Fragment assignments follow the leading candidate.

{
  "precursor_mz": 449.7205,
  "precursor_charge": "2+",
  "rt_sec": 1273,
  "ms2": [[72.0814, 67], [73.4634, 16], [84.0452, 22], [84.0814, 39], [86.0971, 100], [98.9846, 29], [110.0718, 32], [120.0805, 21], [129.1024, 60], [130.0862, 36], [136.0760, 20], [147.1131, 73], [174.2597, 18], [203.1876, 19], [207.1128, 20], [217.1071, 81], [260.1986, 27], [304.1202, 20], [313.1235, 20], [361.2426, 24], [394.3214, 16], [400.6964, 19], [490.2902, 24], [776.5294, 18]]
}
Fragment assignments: 147.11 -> y1; 260.20 -> y2; 361.24 -> y3; 490.29 -> y4; 129.10 -> y1-18; 130.09 -> y1-17; 84.05 -> imm E-18; 84.08 -> imm K-17; 86.10 -> imm L/I; 120.08 -> imm F
Candidate sequences:
1. NM[+15.9949]FETLK (firm, 98%)
Mass error: -0.2 ppm
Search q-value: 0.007
Residues whose order the peaks leave open: N1-F3

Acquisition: The sample: organism: Helicobacter pylori. The peptides result from digestion with trypsin.